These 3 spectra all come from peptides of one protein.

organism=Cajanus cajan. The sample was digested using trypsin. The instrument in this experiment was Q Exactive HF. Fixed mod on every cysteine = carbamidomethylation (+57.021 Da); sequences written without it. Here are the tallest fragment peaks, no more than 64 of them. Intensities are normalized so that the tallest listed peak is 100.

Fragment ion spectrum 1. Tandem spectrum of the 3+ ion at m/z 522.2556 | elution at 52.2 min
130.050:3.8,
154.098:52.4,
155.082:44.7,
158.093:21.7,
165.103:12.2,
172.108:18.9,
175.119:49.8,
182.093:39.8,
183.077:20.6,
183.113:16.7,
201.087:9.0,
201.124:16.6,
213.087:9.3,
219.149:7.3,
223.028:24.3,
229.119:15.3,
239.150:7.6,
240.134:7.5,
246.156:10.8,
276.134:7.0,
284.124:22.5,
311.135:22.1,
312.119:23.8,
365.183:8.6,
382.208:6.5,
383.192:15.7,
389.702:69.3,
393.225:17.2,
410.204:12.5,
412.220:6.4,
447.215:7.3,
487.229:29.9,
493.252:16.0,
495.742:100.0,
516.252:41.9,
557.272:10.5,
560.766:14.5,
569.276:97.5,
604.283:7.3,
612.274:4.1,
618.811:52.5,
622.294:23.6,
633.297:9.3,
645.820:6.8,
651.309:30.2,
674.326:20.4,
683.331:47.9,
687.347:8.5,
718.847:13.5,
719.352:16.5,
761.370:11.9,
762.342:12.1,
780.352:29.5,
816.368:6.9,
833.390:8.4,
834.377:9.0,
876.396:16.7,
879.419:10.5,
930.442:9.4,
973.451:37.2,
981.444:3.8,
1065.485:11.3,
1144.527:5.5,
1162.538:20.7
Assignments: 495.74 is y8 2+; 569.28 is y9 2+; 389.70 is y6 2+; 618.81 is y10 2+; 175.12 is y1; 683.33 is y11 2+; 516.25 is precursor-H2O 3+; 182.09 is b2-H2O; 973.45 is y8-NH3; 487.23 is y8-NH3 2+; 312.12 is b3-NH3; 622.29 is y5; 311.14 is b3-H2O; 158.09 is y1-NH3; 183.08 is b2-NH3; 674.33 is y11-H2O 2+; 172.11 is a2; 876.40 is y7-NH3; 201.12 is internal EV-CO; 719.35 is y12 2+ 13C; 493.25 is y4; 229.12 is internal EV; 560.77 is y9-NH3 2+; 718.85 is y12 2+; 410.20 is b4-H2O; 761.37 is y6-NH3; 557.27 is b5-H2O; 213.09 is internal PD; 201.09 is internal AE; 604.28 is y5-H2O; 447.22 is y7 2+; 612.27 is internal PDREN
Assignment: QAEVFPDRENFGR
Match confidence: secure

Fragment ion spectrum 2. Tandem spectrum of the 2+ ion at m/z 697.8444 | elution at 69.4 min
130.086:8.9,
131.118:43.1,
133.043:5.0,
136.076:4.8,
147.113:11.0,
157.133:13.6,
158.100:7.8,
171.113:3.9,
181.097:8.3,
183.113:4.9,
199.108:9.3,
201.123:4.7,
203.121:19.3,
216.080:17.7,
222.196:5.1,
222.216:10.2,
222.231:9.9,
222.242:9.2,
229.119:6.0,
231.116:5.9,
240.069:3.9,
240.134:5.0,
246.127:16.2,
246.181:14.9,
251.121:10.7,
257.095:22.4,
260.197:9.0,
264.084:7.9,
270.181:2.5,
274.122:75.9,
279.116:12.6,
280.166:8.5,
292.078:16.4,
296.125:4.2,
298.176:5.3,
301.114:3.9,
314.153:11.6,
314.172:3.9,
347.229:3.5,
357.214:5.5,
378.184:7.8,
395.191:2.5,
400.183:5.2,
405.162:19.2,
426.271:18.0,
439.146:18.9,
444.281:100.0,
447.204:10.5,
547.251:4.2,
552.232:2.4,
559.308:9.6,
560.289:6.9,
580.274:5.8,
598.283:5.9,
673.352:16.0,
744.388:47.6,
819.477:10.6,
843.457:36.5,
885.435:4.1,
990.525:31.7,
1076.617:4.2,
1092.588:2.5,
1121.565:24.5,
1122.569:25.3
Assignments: 444.28 is y4; 274.12 is b2; 744.39 is y7; 843.46 is y8; 990.53 is y9; 1122.57 is y10 13C; 1121.57 is y10; 405.16 is b3; 439.15 is internal CMF; 426.27 is y4-H2O; 292.08 is internal CM; 246.13 is a2; 673.35 is y6; 246.18 is y2; 279.12 is internal MF; 147.11 is y1; 251.12 is internal MF-CO; 559.31 is y5; 199.11 is internal PT; 130.09 is y1-NH3; 280.17 is internal PTV-H2O; 181.10 is internal PT-H2O; 264.08 is internal CM-CO; 378.18 is internal MFV; 298.18 is internal PTV; 400.18 is internal VAND; 133.04 is immonium C(cam); 183.11 is internal TV-H2O; 201.12 is internal TV; 171.11 is internal VA; 301.11 is internal AND; 347.23 is y3; 552.23 is b4
Assignment: LCMFVANDPTVK
Match confidence: secure

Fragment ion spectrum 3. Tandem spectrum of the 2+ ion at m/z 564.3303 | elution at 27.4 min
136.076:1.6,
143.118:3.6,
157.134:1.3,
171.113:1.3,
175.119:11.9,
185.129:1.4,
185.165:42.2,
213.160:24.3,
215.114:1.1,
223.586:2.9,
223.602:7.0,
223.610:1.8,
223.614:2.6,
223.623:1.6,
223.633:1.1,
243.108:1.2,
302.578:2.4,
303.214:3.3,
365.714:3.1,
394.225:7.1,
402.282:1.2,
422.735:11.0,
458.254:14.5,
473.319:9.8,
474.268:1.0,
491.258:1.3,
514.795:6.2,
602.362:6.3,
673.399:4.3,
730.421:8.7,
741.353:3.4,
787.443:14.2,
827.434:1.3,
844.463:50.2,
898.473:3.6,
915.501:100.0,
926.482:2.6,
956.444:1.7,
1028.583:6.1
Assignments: 915.50 is y10; 844.46 is y9; 185.17 is a2; 213.16 is b2; 458.25 is y10 2+; 787.44 is y8; 175.12 is y1; 422.74 is y9 2+; 473.32 is y4; 730.42 is y7; 394.23 is y8 2+; 602.36 is y5; 514.80 is y11 2+; 1028.58 is y11; 673.40 is y6; 143.12 is internal AV-CO; 898.47 is y10-NH3; 303.21 is y2; 365.71 is y7 2+; 185.13 is internal LA; 827.43 is y9-NH3; 171.11 is internal AV; 157.13 is internal LA-CO; 402.28 is y3; 243.11 is internal AGGG
Assignment: VLAGGGAEAVKR
Match confidence: secure

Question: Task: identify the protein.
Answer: methylcrotonoyl-CoA carboxylase (KK1_043445, A0A151QZ09).

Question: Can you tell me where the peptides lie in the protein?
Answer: VLAGGGAEAVKR (51-62), LCMFVANDPTVK (117-128), QAEVFPDRENFGR (168-180).

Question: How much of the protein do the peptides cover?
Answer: 7% of the sequence (37 out of 556 residues).